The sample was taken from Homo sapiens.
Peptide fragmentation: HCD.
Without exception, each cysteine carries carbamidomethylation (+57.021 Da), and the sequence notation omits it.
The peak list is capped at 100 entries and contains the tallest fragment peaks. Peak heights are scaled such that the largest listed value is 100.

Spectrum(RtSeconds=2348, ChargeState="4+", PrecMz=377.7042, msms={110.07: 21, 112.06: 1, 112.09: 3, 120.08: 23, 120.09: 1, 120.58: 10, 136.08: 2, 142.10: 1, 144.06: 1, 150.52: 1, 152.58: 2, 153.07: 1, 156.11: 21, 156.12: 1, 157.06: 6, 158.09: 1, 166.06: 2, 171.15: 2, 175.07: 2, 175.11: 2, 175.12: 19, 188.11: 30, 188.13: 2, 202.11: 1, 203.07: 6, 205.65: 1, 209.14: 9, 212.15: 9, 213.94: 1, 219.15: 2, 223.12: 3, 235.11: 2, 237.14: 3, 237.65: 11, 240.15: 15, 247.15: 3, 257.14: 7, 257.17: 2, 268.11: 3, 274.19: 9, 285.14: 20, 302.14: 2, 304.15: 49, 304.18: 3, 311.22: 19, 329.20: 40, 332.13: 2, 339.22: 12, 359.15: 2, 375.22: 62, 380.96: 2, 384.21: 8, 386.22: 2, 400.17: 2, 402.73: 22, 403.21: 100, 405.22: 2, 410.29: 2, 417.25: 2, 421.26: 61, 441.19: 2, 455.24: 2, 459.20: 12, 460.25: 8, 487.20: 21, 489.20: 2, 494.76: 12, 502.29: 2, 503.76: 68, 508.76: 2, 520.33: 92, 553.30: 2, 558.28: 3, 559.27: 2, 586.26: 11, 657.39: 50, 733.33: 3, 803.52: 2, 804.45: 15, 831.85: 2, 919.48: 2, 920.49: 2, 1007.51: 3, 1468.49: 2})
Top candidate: RM(ox)VVSDFHVFVR - 99%
Calculated monoisotopic mass: 1506.7766 Da; Explained intensity: 80%; Cleavages seen: 10 of 11; From protein: Monoglyceride lipase (MGLL, Q99685); Taxon: Homo sapiens; Neutral mass: 1506.788 Da; Residues whose order the peaks leave open: R1-M2
Interpreted peaks: 175.12: y1 +R, 274.19: y2 +V, 421.26: y3 +F, 520.33: y4 +V, 657.39: y5 +H, 329.20: y5^2, 804.45: y6 +F, 402.73: y6^2, 919.48: y7 +D, 460.25: y7^2, 503.76: y8^2 +S, 553.30: y9^2 +V, 304.15: b2 +RM(ox), 152.58: b2^2, 403.21: b3 +V, 202.11: b3^2, 502.29: b4 +V, 158.09: y1-NH3, 257.17: y2-NH3, 494.76: y8-H2O^2, 240.15: b2-CH4SO, 144.06: b2-NH3^2, 339.22: b3-CH4SO, 375.22: a3, 175.07: internal-SD-CO, 203.07: internal-SD, 209.14: internal-HV-CO, 237.14: internal-HV, 247.15: internal-VF, 257.14: internal-FH-CO, 285.14: internal-FH, 302.14: internal-VSD, 384.21: internal-FHV, 400.17: internal-DFH, 487.20: internal-SDFH, 110.07: imm(H), 112.09: imm(R-NH3), 120.08: imm(F), 920.49: y7 M+1